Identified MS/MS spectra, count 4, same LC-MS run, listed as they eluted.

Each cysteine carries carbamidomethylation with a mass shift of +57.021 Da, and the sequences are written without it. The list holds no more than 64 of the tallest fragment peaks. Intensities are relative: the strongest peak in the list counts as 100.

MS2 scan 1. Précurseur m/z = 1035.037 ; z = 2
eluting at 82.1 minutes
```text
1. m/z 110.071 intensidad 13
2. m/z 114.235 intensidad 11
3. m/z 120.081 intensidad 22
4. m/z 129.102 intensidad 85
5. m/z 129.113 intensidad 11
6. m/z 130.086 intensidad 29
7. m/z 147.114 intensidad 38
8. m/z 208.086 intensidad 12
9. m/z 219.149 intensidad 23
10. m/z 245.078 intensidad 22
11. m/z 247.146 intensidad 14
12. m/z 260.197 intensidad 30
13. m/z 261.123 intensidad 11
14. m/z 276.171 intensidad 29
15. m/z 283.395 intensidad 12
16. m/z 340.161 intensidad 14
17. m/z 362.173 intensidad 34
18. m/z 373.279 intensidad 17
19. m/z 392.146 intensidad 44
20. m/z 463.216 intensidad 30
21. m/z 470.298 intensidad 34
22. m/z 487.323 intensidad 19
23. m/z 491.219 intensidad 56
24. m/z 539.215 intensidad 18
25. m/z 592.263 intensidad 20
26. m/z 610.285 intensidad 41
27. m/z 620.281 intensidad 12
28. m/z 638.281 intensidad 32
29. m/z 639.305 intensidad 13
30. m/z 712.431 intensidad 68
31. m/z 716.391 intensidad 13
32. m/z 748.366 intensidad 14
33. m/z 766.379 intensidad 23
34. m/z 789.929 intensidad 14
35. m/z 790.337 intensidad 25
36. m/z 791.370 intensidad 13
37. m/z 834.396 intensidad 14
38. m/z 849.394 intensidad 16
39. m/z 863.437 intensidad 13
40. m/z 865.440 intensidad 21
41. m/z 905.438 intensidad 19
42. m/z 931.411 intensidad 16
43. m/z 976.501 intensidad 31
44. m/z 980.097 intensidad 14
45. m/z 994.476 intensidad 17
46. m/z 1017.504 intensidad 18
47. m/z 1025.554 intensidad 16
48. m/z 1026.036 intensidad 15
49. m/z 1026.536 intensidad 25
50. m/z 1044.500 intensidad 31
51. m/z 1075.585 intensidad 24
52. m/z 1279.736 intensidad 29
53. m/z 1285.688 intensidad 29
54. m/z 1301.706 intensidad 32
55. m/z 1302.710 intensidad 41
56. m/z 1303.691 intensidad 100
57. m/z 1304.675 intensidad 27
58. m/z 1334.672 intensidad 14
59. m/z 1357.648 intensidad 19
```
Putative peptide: VFDEFKPLVEEPQNLIK with an aluminium ion in place of three protons (+23.958 Da); the site is not settled - high
Marked peaks:
```text
1. m/z 110.071 intensidad 13 <n/a>
2. m/z 114.235 intensidad 11 <n/a>
3. m/z 120.081 intensidad 22 <imm. F>
4. m/z 129.102 intensidad 85 <y1-H2O>
5. m/z 129.113 intensidad 11 <n/a>
6. m/z 130.086 intensidad 29 <y1-NH3>
7. m/z 147.114 intensidad 38 <y1>
8. m/z 208.086 intensidad 12 <n/a>
9. m/z 219.149 intensidad 23 <a2>
10. m/z 245.078 intensidad 22 <int. DE>
11. m/z 247.146 intensidad 14 <b2>
12. m/z 260.197 intensidad 30 <y2>
13. m/z 261.123 intensidad 11 <n/a>
14. m/z 276.171 intensidad 29 <int. FK>
15. m/z 283.395 intensidad 12 <n/a>
16. m/z 340.161 intensidad 14 <int. PQN>
17. m/z 362.173 intensidad 34 <b3>
18. m/z 373.279 intensidad 17 <y3>
19. m/z 392.146 intensidad 44 <int. FDE>
20. m/z 463.216 intensidad 30 <n/a>
21. m/z 470.298 intensidad 34 <y4-NH3>
22. m/z 487.323 intensidad 19 <y4>
23. m/z 491.219 intensidad 56 <b4>
24. m/z 539.215 intensidad 18 <int. FDEF>
25. m/z 592.263 intensidad 20 <n/a>
26. m/z 610.285 intensidad 41 <a5>
27. m/z 620.281 intensidad 12 <b5-H2O>
28. m/z 638.281 intensidad 32 <b5>
29. m/z 639.305 intensidad 13 <n/a>
30. m/z 712.431 intensidad 68 <y6>
31. m/z 716.391 intensidad 13 <y12^2>
32. m/z 748.366 intensidad 14 <b6-H2O>
33. m/z 766.379 intensidad 23 <b6>
34. m/z 789.929 intensidad 14 <y13^2>
35. m/z 790.337 intensidad 25 <n/a>
36. m/z 791.370 intensidad 13 <n/a>
37. m/z 834.396 intensidad 14 <n/a>
38. m/z 849.394 intensidad 16 <n/a>
39. m/z 863.437 intensidad 13 <b7>
40. m/z 865.440 intensidad 21 <y7>
41. m/z 905.438 intensidad 19 <b15^2>
42. m/z 931.411 intensidad 16 <n/a>
43. m/z 976.501 intensidad 31 <b8>
44. m/z 980.097 intensidad 14 <n/a>
45. m/z 994.476 intensidad 17 <y8>
46. m/z 1017.504 intensidad 18 <n/a>
47. m/z 1025.554 intensidad 16 <n/a>
48. m/z 1026.036 intensidad 15 <prec-H2O^2>
49. m/z 1026.536 intensidad 25 <prec-NH3^2>
50. m/z 1044.500 intensidad 31 <n/a>
51. m/z 1075.585 intensidad 24 <b9>
52. m/z 1279.736 intensidad 29 <n/a>
53. m/z 1285.688 intensidad 29 <y11-H2O>
54. m/z 1301.706 intensidad 32 <n/a>
55. m/z 1302.710 intensidad 41 <n/a>
56. m/z 1303.691 intensidad 100 <y11>
57. m/z 1304.675 intensidad 27 <n/a>
58. m/z 1334.672 intensidad 14 <n/a>
59. m/z 1357.648 intensidad 19 <b11>
```

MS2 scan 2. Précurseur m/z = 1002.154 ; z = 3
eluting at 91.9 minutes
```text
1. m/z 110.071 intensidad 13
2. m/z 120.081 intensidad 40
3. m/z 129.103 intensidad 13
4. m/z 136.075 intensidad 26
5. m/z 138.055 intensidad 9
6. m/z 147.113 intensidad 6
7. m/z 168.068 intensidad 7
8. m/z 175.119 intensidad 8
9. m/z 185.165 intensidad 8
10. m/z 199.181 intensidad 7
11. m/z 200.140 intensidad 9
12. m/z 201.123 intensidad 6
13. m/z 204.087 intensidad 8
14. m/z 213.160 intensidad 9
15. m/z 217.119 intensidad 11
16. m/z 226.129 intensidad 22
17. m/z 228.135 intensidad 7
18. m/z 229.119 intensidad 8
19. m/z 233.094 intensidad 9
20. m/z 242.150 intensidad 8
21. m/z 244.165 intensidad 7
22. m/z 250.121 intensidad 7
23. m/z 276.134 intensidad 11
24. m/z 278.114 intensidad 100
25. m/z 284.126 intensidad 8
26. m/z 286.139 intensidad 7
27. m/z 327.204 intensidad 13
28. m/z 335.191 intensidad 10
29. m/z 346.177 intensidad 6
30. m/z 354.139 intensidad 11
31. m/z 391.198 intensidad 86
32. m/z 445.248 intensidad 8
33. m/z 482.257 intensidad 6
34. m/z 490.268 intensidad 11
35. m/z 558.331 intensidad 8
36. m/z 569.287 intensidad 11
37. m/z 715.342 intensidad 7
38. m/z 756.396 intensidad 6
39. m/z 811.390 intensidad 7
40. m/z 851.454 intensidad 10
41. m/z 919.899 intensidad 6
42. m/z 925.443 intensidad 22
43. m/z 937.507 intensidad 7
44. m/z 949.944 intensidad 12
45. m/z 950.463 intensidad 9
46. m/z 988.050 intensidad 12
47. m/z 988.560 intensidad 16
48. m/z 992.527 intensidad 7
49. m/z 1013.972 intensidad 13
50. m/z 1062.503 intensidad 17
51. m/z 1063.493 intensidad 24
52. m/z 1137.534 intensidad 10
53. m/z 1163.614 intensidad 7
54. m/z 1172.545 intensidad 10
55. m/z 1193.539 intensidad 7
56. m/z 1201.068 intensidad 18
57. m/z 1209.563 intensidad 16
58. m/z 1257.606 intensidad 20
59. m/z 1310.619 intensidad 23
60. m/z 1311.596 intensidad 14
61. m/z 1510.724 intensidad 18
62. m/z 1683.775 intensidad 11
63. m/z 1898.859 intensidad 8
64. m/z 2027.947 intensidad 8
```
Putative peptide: YNLVLGAFVEGSAGDSLTFHNNQSFSTK via the M+1 peak - very high
Marked peaks:
```text
1. m/z 110.071 intensidad 13 <imm. H>
2. m/z 120.081 intensidad 40 <imm. F>
3. m/z 129.103 intensidad 13 <y1-H2O>
4. m/z 136.075 intensidad 26 <imm. Y>
5. m/z 138.055 intensidad 9 <n/a>
6. m/z 147.113 intensidad 6 <y1>
7. m/z 168.068 intensidad 7 <n/a>
8. m/z 175.119 intensidad 8 <n/a>
9. m/z 185.165 intensidad 8 <int. LV-CO>
10. m/z 199.181 intensidad 7 <n/a>
11. m/z 200.140 intensidad 9 <int. NL-CO>
12. m/z 201.123 intensidad 6 <int. SL>
13. m/z 204.087 intensidad 8 <n/a>
14. m/z 213.160 intensidad 9 <int. LV>
15. m/z 217.119 intensidad 11 <n/a>
16. m/z 226.129 intensidad 22 <n/a>
17. m/z 228.135 intensidad 7 <int. NL>
18. m/z 229.119 intensidad 8 <int. VE>
19. m/z 233.094 intensidad 9 <n/a>
20. m/z 242.150 intensidad 8 <int. LGA>
21. m/z 244.165 intensidad 7 <n/a>
22. m/z 250.121 intensidad 7 <a2>
23. m/z 276.134 intensidad 11 <int. GAF>
24. m/z 278.114 intensidad 100 <b2>
25. m/z 284.126 intensidad 8 <n/a>
26. m/z 286.139 intensidad 7 <int. VEG>
27. m/z 327.204 intensidad 13 <int. NLV>
28. m/z 335.191 intensidad 10 <y3>
29. m/z 346.177 intensidad 6 <n/a>
30. m/z 354.139 intensidad 11 <n/a>
31. m/z 391.198 intensidad 86 <b3>
32. m/z 445.248 intensidad 8 <n/a>
33. m/z 482.257 intensidad 6 <y4>
34. m/z 490.268 intensidad 11 <b4>
35. m/z 558.331 intensidad 8 <n/a>
36. m/z 569.287 intensidad 11 <y5>
37. m/z 715.342 intensidad 7 <n/a>
38. m/z 756.396 intensidad 6 <n/a>
39. m/z 811.390 intensidad 7 <y7>
40. m/z 851.454 intensidad 10 <n/a>
41. m/z 919.899 intensidad 6 <n/a>
42. m/z 925.443 intensidad 22 <y8>
43. m/z 937.507 intensidad 7 <n/a>
44. m/z 949.944 intensidad 12 <n/a>
45. m/z 950.463 intensidad 9 <n/a>
46. m/z 988.050 intensidad 12 <n/a>
47. m/z 988.560 intensidad 16 <n/a>
48. m/z 992.527 intensidad 7 <n/a>
49. m/z 1013.972 intensidad 13 <y19^2>
50. m/z 1062.503 intensidad 17 <y9>
51. m/z 1063.493 intensidad 24 <y20^2>
52. m/z 1137.534 intensidad 10 <n/a>
53. m/z 1163.614 intensidad 7 <b11>
54. m/z 1172.545 intensidad 10 <y22^2>
55. m/z 1193.539 intensidad 7 <n/a>
56. m/z 1201.068 intensidad 18 <y23^2>
57. m/z 1209.563 intensidad 16 <y10>
58. m/z 1257.606 intensidad 20 <y24^2>
59. m/z 1310.619 intensidad 23 <y11>
60. m/z 1311.596 intensidad 14 <n/a>
61. m/z 1510.724 intensidad 18 <y13>
62. m/z 1683.775 intensidad 11 <n/a>
63. m/z 1898.859 intensidad 8 <n/a>
64. m/z 2027.947 intensidad 8 <n/a>
```

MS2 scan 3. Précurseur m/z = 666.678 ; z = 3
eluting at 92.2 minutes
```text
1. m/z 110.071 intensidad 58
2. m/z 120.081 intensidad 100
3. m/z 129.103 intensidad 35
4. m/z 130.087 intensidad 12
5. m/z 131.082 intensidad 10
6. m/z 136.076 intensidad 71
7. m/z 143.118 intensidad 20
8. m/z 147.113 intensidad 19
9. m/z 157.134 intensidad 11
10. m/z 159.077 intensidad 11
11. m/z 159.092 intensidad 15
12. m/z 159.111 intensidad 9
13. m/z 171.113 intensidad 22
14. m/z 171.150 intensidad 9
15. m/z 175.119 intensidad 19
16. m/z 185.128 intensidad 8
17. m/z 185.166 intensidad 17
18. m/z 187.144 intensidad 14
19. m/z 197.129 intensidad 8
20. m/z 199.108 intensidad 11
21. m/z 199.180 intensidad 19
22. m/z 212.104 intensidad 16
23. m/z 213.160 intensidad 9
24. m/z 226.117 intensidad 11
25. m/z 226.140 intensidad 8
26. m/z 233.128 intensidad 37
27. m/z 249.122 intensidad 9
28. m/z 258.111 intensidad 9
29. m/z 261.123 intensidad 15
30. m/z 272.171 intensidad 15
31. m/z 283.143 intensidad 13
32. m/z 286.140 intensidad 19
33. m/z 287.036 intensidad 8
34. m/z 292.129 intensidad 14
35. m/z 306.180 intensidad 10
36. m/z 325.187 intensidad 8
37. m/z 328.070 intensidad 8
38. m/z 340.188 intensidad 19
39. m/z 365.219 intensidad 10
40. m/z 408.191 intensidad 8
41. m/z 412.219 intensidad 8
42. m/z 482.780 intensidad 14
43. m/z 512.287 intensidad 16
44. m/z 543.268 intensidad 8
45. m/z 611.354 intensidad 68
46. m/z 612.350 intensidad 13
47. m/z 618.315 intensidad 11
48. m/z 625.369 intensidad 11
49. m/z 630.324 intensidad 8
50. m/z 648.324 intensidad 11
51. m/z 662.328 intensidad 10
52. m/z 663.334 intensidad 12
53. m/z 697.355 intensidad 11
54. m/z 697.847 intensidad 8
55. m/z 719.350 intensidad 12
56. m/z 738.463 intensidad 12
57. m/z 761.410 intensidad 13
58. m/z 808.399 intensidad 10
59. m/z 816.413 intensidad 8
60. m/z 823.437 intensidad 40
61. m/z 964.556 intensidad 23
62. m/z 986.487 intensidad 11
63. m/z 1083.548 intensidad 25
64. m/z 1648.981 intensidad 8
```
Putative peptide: YQWLGAPVPYPDPLEPR - very high
Marked peaks:
```text
1. m/z 110.071 intensidad 58 <n/a>
2. m/z 120.081 intensidad 100 <n/a>
3. m/z 129.103 intensidad 35 <n/a>
4. m/z 130.087 intensidad 12 <n/a>
5. m/z 131.082 intensidad 10 <n/a>
6. m/z 136.076 intensidad 71 <imm. Y>
7. m/z 143.118 intensidad 20 <n/a>
8. m/z 147.113 intensidad 19 <n/a>
9. m/z 157.134 intensidad 11 <n/a>
10. m/z 159.077 intensidad 11 <n/a>
11. m/z 159.092 intensidad 15 <imm. W>
12. m/z 159.111 intensidad 9 <n/a>
13. m/z 171.113 intensidad 22 <n/a>
14. m/z 171.150 intensidad 9 <n/a>
15. m/z 175.119 intensidad 19 <y1>
16. m/z 185.128 intensidad 8 <n/a>
17. m/z 185.166 intensidad 17 <n/a>
18. m/z 187.144 intensidad 14 <n/a>
19. m/z 197.129 intensidad 8 <n/a>
20. m/z 199.108 intensidad 11 <n/a>
21. m/z 199.180 intensidad 19 <n/a>
22. m/z 212.104 intensidad 16 <n/a>
23. m/z 213.160 intensidad 9 <n/a>
24. m/z 226.117 intensidad 11 <n/a>
25. m/z 226.140 intensidad 8 <n/a>
26. m/z 233.128 intensidad 37 <n/a>
27. m/z 249.122 intensidad 9 <n/a>
28. m/z 258.111 intensidad 9 <n/a>
29. m/z 261.123 intensidad 15 <n/a>
30. m/z 272.171 intensidad 15 <y2>
31. m/z 283.143 intensidad 13 <n/a>
32. m/z 286.140 intensidad 19 <n/a>
33. m/z 287.036 intensidad 8 <n/a>
34. m/z 292.129 intensidad 14 <b2>
35. m/z 306.180 intensidad 10 <y5^2>
36. m/z 325.187 intensidad 8 <int. GAPV>
37. m/z 328.070 intensidad 8 <n/a>
38. m/z 340.188 intensidad 19 <int. PLE>
39. m/z 365.219 intensidad 10 <int. APVP>
40. m/z 408.191 intensidad 8 <n/a>
41. m/z 412.219 intensidad 8 <y7^2>
42. m/z 482.780 intensidad 14 <n/a>
43. m/z 512.287 intensidad 16 <n/a>
44. m/z 543.268 intensidad 8 <n/a>
45. m/z 611.354 intensidad 68 <y5>
46. m/z 612.350 intensidad 13 <n/a>
47. m/z 618.315 intensidad 11 <n/a>
48. m/z 625.369 intensidad 11 <n/a>
49. m/z 630.324 intensidad 8 <n/a>
50. m/z 648.324 intensidad 11 <b5>
51. m/z 662.328 intensidad 10 <n/a>
52. m/z 663.334 intensidad 12 <n/a>
53. m/z 697.355 intensidad 11 <n/a>
54. m/z 697.847 intensidad 8 <n/a>
55. m/z 719.350 intensidad 12 <b6>
56. m/z 738.463 intensidad 12 <n/a>
57. m/z 761.410 intensidad 13 <n/a>
58. m/z 808.399 intensidad 10 <n/a>
59. m/z 816.413 intensidad 8 <b7>
60. m/z 823.437 intensidad 40 <y7>
61. m/z 964.556 intensidad 23 <n/a>
62. m/z 986.487 intensidad 11 <y8>
63. m/z 1083.548 intensidad 25 <y9>
64. m/z 1648.981 intensidad 8 <n/a>
```

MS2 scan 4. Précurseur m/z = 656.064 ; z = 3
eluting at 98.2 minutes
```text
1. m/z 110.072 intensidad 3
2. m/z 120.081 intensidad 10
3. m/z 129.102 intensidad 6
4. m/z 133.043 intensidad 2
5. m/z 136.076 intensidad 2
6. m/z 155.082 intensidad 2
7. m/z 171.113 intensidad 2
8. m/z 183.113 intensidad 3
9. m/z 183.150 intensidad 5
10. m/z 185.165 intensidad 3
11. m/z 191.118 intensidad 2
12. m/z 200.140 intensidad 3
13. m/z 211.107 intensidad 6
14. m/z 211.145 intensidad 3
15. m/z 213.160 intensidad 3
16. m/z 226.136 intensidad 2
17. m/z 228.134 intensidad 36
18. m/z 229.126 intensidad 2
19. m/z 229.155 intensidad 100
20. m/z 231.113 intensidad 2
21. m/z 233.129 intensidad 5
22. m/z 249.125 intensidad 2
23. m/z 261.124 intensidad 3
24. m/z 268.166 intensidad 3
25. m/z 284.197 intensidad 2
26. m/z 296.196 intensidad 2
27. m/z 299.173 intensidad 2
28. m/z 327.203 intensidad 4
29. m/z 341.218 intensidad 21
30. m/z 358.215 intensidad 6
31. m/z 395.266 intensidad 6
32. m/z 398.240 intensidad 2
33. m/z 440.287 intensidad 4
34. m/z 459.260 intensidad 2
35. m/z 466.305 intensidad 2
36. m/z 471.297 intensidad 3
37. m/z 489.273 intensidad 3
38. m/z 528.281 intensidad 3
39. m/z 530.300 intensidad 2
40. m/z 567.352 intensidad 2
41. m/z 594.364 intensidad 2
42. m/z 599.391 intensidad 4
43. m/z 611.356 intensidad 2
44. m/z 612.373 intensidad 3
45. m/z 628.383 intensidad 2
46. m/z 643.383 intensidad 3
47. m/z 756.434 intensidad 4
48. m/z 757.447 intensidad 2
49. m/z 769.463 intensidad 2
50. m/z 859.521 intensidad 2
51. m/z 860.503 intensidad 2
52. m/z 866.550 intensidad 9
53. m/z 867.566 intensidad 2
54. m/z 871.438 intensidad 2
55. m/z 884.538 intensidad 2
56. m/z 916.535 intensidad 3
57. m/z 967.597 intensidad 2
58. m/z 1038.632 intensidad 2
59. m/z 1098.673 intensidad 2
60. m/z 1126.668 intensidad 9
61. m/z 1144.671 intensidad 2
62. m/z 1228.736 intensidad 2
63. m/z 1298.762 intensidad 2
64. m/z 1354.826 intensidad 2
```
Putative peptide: LNLVATPLFLKPGIPYPI - very high
Marked peaks:
```text
1. m/z 110.072 intensidad 3 <n/a>
2. m/z 120.081 intensidad 10 <imm. F>
3. m/z 129.102 intensidad 6 <n/a>
4. m/z 133.043 intensidad 2 <n/a>
5. m/z 136.076 intensidad 2 <imm. Y>
6. m/z 155.082 intensidad 2 <int. PG>
7. m/z 171.113 intensidad 2 <int. VA>
8. m/z 183.113 intensidad 3 <n/a>
9. m/z 183.150 intensidad 5 <n/a>
10. m/z 185.165 intensidad 3 <int. LV-CO>
11. m/z 191.118 intensidad 2 <n/a>
12. m/z 200.140 intensidad 3 <a2>
13. m/z 211.107 intensidad 6 <b2-NH3>
14. m/z 211.145 intensidad 3 <y2-H2O>
15. m/z 213.160 intensidad 3 <int. LV>
16. m/z 226.136 intensidad 2 <n/a>
17. m/z 228.134 intensidad 36 <b2>
18. m/z 229.126 intensidad 2 <n/a>
19. m/z 229.155 intensidad 100 <y2>
20. m/z 231.113 intensidad 2 <n/a>
21. m/z 233.129 intensidad 5 <int. PY-CO>
22. m/z 249.125 intensidad 2 <n/a>
23. m/z 261.124 intensidad 3 <int. PY>
24. m/z 268.166 intensidad 3 <int. PGI>
25. m/z 284.197 intensidad 2 <int. LVA>
26. m/z 296.196 intensidad 2 <n/a>
27. m/z 299.173 intensidad 2 <n/a>
28. m/z 327.203 intensidad 4 <int. NLV>
29. m/z 341.218 intensidad 21 <b3>
30. m/z 358.215 intensidad 6 <int. PLF>
31. m/z 395.266 intensidad 6 <n/a>
32. m/z 398.240 intensidad 2 <int. NLVA>
33. m/z 440.287 intensidad 4 <b4>
34. m/z 459.260 intensidad 2 <int. TPLF>
35. m/z 466.305 intensidad 2 <n/a>
36. m/z 471.297 intensidad 3 <int. PLFL>
37. m/z 489.273 intensidad 3 <y4>
38. m/z 528.281 intensidad 3 <int. PGIPY>
39. m/z 530.300 intensidad 2 <n/a>
40. m/z 567.352 intensidad 2 <n/a>
41. m/z 594.364 intensidad 2 <b6-H2O>
42. m/z 599.391 intensidad 4 <int. PLFLK>
43. m/z 611.356 intensidad 2 <n/a>
44. m/z 612.373 intensidad 3 <b6>
45. m/z 628.383 intensidad 2 <n/a>
46. m/z 643.383 intensidad 3 <n/a>
47. m/z 756.434 intensidad 4 <y7>
48. m/z 757.447 intensidad 2 <n/a>
49. m/z 769.463 intensidad 2 <n/a>
50. m/z 859.521 intensidad 2 <n/a>
51. m/z 860.503 intensidad 2 <b16-H2O^2>
52. m/z 866.550 intensidad 9 <n/a>
53. m/z 867.566 intensidad 2 <n/a>
54. m/z 871.438 intensidad 2 <n/a>
55. m/z 884.538 intensidad 2 <y8>
56. m/z 916.535 intensidad 3 <n/a>
57. m/z 967.597 intensidad 2 <n/a>
58. m/z 1038.632 intensidad 2 <n/a>
59. m/z 1098.673 intensidad 2 <n/a>
60. m/z 1126.668 intensidad 9 <n/a>
61. m/z 1144.671 intensidad 2 <y10>
62. m/z 1228.736 intensidad 2 <n/a>
63. m/z 1298.762 intensidad 2 <n/a>
64. m/z 1354.826 intensidad 2 <y12>
```

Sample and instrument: The origin of the sample is Homo sapiens. Sample conditions: material: hemodialysis membrane eluate; clinical group: end stage renal disease; treatment: hemodialysis; extract: chaotropic buffer elution; time: day 5; method: Orbitrap Exploris 480 with FAIMS. Digestion: trypsin. MS/MS fragmentation: HCD.